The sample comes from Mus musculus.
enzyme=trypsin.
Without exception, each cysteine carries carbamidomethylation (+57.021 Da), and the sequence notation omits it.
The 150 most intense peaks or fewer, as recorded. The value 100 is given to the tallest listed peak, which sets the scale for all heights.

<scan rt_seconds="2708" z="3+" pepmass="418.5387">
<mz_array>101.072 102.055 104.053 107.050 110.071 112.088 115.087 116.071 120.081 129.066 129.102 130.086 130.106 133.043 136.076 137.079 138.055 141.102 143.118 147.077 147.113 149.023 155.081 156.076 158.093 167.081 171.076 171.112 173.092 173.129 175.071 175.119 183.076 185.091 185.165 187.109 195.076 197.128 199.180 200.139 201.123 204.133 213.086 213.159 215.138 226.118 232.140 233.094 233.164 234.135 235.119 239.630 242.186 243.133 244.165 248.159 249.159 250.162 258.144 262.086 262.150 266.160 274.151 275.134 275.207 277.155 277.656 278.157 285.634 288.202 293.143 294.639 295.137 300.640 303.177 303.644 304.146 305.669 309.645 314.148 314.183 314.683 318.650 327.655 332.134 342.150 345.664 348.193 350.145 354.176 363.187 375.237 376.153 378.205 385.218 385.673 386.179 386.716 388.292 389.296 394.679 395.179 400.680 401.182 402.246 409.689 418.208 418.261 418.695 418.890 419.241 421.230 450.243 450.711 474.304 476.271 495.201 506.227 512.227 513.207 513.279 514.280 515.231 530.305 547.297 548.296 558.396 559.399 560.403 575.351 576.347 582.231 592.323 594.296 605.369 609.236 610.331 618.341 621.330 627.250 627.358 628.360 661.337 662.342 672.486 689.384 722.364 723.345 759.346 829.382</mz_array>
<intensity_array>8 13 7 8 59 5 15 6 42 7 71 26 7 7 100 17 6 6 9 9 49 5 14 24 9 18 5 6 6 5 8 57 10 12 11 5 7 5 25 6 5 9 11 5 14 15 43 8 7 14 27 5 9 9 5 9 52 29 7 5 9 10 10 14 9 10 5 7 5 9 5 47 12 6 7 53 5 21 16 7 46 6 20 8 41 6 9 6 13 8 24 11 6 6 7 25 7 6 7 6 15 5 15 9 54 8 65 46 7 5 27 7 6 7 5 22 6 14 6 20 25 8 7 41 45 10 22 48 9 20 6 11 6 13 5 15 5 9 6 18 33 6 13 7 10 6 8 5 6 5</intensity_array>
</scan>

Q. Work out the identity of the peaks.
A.
136.076,Imm-Y
110.071,Imm-H
175.119,y(1)
402.246,y(3)
314.183,y(5)++
530.305,y(4)
332.134,b(3)-H2O
627.358,y(5)
235.119,b(2)
513.279,y(4)-NH3
305.669,y(5)-NH3++
513.207,b(4)
627.250,b(5)
137.079,Imm-Y M+1
609.236,b(5)-H2O
350.145,b(3)
288.202,y(2)
158.093,y(1)-NH3
514.280,y(4)-NH3 M+1
101.072,Imm-Q
385.218,y(3)-NH3
314.683,y(5)++ M+1
376.153,int. PDY
628.360,y(5) M+1
495.201,b(4)-H2O
610.331,y(5)-NH3
112.088,Imm-R-NH3

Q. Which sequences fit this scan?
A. HPDYNPQNIR
Confidence: confident, 99%
Could also be: none found